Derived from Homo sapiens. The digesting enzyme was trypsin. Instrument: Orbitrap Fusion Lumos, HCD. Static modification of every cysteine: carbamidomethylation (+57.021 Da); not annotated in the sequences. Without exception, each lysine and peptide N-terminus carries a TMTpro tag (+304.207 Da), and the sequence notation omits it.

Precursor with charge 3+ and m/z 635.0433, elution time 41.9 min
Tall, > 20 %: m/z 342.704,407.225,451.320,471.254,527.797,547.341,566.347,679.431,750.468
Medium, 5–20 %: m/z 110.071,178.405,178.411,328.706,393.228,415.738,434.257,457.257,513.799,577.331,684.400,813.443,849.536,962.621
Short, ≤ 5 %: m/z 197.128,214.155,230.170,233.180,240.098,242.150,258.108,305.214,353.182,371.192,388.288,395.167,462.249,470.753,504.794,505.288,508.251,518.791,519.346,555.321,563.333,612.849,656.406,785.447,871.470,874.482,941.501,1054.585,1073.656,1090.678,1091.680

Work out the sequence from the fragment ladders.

The precursor at m/z 635.0433, charge 3+, has a neutral mass of 1902.108 Da.

We read the y series from the C-terminus, starting from water plus a proton (19.018):
y1 451.320: +432.302 = K(+304.21)
y2 566.347: +115.027 = D
y3 679.431: +113.084 = L/I
y4 750.468: +71.037 = A
y5 849.536: +99.068 = V
y6 962.621: +113.085 = L/I
y7 1090.678: +128.057 = Q
Gap between the last y ion and the whole peptide (MH+): 812.44 = unidentified residues

From a start of one proton (1.007), the b ions read from the N-terminal end:
b1 434.257: +433.250 = E with the terminal +304.21
b2 547.341: +113.084 = L/I
b3 684.400: +137.059 = H
b4 813.443: +129.043 = E
b5 941.501: +128.058 = Q
b6 1054.585: +113.084 = L/I

The matched peptide reads ELHEQLVALDK and has a calculated mass of 1902.107 Da. The ladders do not distinguish L from I.

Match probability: 0.99
Fragment assignments: 110.071 [imm. H], 214.155 [internal QL-28], 240.098 [internal EQ-18], 242.150 [internal QL], 258.108 [internal EQ], 305.214 [cleaved tag], 342.704 [b3^2], 353.182 [internal EQL-18], 371.192 [internal EQL], 395.167 [internal HEQ], 407.225 [b4^2], 434.257 [b1], 451.320 [y1], 462.249 [b5-18^2], 471.254 [b5^2], 508.251 [internal LHEQ], 518.791 [b6-18^2], 519.346 [a2], 527.797 [b6^2], 547.341 [b2], 566.347 [y2], 577.331 [b7^2], 612.849 [b8^2], 656.406 [a3], 679.431 [y3], 684.400 [b3], 750.468 [y4], 785.447 [a4], 813.443 [b4], 849.536 [y5], 941.501 [b5], 962.621 [y6], 1054.585 [b6], 1073.656 [y7-17], 1090.678 [y7], 1091.680 [y7+i]